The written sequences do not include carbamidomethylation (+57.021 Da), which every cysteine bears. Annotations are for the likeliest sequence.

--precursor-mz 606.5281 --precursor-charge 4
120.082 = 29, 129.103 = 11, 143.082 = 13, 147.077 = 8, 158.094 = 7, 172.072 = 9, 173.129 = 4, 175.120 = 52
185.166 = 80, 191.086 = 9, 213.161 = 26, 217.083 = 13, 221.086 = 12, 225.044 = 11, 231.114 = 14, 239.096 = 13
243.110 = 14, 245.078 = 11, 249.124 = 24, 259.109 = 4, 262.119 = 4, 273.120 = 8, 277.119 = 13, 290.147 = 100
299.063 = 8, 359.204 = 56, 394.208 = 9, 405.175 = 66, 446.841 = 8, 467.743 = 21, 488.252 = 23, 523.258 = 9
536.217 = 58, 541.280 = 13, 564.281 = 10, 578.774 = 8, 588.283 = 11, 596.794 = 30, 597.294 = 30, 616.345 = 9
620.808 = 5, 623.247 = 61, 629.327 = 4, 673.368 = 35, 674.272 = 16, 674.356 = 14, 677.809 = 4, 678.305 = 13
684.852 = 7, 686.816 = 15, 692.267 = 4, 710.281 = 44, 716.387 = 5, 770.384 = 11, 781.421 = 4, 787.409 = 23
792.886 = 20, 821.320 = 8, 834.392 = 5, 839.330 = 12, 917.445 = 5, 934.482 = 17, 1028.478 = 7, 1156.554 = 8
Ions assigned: 175.120 [y1], 290.147 [y2], 405.175 [y3], 536.217 [y4], 623.247 [y5], 710.281 [y6], 839.330 [y7], 213.161 [b2], 564.281 [b10^2], 684.852 [b12^2], 792.886 [b14^2], 158.094 [y1-NH3], 273.120 [y2-NH3], 692.267 [y6-H2O], 821.320 [y7-H2O], 185.166 [a2], 172.072 [internal NG], 217.083 [internal TD], 243.110 [internal NGA], 245.078 [internal ED]
Proposed peptide: IVNGAYKHEDLQTDESSMDDR
Certainty: 0.99
PTMs: none
Cleavages seen: 10 of 20
Protein: Ran-binding protein 10 (RANBP10, Q6VN20)
Position in protein: 474-494
Observed mass: 2422.083 Da

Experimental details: The sample comes from Homo sapiens. Peptides were generated by digestion with trypsin. Fragmentation type: HCD.